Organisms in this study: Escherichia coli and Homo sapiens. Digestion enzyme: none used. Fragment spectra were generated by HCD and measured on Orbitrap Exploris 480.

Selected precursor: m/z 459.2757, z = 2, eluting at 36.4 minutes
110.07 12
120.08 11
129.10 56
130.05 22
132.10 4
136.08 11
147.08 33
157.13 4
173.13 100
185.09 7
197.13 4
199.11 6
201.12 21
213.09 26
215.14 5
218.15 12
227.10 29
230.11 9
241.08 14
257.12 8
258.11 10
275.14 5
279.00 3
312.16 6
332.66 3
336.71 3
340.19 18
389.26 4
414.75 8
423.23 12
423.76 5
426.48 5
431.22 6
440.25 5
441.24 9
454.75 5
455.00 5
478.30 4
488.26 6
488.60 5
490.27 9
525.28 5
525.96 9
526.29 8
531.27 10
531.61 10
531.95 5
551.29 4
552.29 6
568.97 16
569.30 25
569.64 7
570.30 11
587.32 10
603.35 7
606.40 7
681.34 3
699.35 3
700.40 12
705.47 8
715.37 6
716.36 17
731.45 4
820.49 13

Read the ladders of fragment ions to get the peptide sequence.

A neutral mass of 916.537 Da follows from the precursor at m/z 459.2757 with charge 2+.

From a start of water plus a proton (19.018), the y ions read from the C-terminal end:
y2 218.15: +199.13 = possibly A + K (order not shown)
y4 478.30: +260.15 = possibly F + L/I (order not shown)
y5 606.40: +128.10 = K
y6 705.47: +99.07 = V
y7 820.49: +115.02 = D
Subtracting the last y ion from MH+: 97.05 = P

b ions: N-terminus first, starting mass one proton (1.007):
b2 213.09: +212.08 = possibly D + P (order not shown)
b3 312.16: +99.07 = V
b4 440.25: +128.09 = K
b5 587.32: +147.07 = F
b6 700.40: +113.08 = L/I
What is left from the last b ion to MH+ less water: 199.13 = possibly A + K (order not shown)

That gives PDVKFL<gap 199.13>; these steps do not settle the rest. L stands for leucine or isoleucine, which have the same mass.

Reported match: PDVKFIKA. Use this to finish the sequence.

199.13 = KA (calculated 199.132)
Total: 916.538 Da calculated, 916.537 Da from the precursor.

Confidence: near certain
Peak assignments: immonium F = 120.08, a2 = 185.09, y2-NH3 = 201.12, b2 = 213.09, y2 = 218.15, b3 = 312.16, int(KFI) = 389.26, b7++ = 414.75, b4-NH3 = 423.23, b4 = 440.25, y4 = 478.30, int(DVKF) = 490.27, b5-H2O = 569.30, b5-NH3 = 570.30, b5 = 587.32, y5 = 606.40, b6 = 700.40, y6 = 705.47, y7 = 820.49